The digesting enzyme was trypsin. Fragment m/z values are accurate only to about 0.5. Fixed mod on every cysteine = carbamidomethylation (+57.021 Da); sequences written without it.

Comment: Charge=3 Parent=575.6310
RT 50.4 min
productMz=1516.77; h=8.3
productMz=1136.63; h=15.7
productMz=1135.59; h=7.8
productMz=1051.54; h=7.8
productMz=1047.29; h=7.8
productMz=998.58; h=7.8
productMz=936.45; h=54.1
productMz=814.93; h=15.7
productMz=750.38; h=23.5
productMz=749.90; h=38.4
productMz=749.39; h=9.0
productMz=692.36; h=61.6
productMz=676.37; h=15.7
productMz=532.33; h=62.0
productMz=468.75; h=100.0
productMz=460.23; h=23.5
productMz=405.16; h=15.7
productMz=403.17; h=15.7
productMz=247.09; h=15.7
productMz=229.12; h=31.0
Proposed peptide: KEDSISEFLSQARSK 0.90
Modified residues: none
Formula: C73H121N21O27
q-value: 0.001
Precursor neutral mass: 1723.871 Da
Residues whose order the peaks leave open: K1-S4, I5-L9, Q11-K15
Fragment annotation: 676.37 is y6, 460.23 is b4, 1136.63 is b10, 1135.59 is y10-NH3, 468.75 is y8^2+ or b8^2+, 936.45 is b8 or y8